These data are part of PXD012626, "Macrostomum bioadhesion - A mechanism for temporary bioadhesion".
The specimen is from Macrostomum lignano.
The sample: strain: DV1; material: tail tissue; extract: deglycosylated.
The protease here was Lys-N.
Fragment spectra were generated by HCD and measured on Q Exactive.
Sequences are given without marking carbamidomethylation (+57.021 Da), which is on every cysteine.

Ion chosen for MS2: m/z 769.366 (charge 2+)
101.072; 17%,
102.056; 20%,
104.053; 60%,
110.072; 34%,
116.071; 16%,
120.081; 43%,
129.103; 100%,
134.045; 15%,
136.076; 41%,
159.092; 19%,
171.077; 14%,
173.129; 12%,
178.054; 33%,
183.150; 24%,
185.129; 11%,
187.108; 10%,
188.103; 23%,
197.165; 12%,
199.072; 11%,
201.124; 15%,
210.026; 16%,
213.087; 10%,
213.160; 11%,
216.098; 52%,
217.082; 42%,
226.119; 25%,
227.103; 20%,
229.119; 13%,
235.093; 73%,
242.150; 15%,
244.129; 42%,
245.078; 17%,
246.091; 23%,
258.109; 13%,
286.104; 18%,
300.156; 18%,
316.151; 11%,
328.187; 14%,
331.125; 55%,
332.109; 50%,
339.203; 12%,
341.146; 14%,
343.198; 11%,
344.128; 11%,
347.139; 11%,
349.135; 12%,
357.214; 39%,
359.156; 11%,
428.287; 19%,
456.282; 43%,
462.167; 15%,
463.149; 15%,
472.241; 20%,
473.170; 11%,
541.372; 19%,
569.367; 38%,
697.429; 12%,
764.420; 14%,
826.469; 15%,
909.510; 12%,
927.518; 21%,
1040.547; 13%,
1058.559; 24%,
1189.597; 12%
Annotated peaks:
134.045 y1 +D
235.093 y2 +T
349.135 y3 +N
244.129 b2 +KD
357.214 b3 +I
456.282 b4 +V
569.367 b5 +I
697.429 b6 +Q
826.469 b7 +E
927.518 b8 +T
1058.559 b9 +M
1189.597 b10 +M
217.082 y2-H2O
331.125 y3-H2O
332.109 y3-NH3
462.167 y4-H2O
463.149 y4-NH3
226.119 b2-H2O
227.103 b2-NH3
339.203 b3-H2O
909.510 b8-H2O
1040.547 b9-H2O
428.287 a4
541.372 a5
188.103 int NT-CO
201.124 int DI-CO
213.160 int IV
216.098 int NT
229.119 int DI
242.150 int IQ
246.091 int MN
258.109 int QE
328.187 int DIV
341.146 int QET-H2O
347.139 int MNT
359.156 int QET
472.241 int IQET
101.072 immonium Q
102.056 immonium E
104.053 immonium M
Candidate: KDIVIQETMMNTD
Probability: 99%
Alternative assignments: -
Modifications: none
Formula: C63H108N16O24S2
Calculated mass: 1536.7164 Da
Share of listed intensity explained: 65%
Precursor neutral mass: 1536.717 Da
Order taken from the database: K1-D2